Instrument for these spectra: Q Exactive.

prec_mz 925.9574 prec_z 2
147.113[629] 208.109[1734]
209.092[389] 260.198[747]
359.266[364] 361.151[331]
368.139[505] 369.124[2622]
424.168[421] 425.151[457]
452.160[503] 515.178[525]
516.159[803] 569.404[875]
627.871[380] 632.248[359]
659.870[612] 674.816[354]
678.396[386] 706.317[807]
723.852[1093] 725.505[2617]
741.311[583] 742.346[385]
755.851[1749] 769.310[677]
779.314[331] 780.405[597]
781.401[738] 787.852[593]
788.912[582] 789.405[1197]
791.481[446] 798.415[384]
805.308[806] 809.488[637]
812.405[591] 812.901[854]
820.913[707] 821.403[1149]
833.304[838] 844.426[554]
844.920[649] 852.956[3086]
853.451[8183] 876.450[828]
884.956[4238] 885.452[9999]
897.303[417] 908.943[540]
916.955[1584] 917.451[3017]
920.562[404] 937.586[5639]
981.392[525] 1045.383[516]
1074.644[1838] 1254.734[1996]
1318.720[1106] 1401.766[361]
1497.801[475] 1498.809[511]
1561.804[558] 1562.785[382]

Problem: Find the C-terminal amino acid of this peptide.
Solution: Residue: lysine (K).

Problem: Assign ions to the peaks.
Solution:
147.113,y1
208.109,b2-H2O
209.092,b2-NH3
260.198,y2
359.266,y3
368.139,b3-H2O
369.124,b3-NH3
515.178,b4-H2O
516.159,b4-NH3
569.404,y5
627.871,y11-CH4SO^2+
659.870,y11^2+
678.396,internal PDRPLV
725.505,y6
787.852,b13-NH3^2+
897.303,b7-NH3
916.955,precursor-H2O^2+
917.451,precursor-NH3^2+
920.562,y8-NH3
937.586,y8
1074.644,y9
1254.734,y11-CH4SO
1401.766,y12-CH4SO
1561.804,y13-CH4SO
1562.785,y13-CH4SO 13C

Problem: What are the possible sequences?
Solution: QPC[+57.0215]M[+15.9949]PM[+15.9949]HPDRPLVIK (confidence 99%)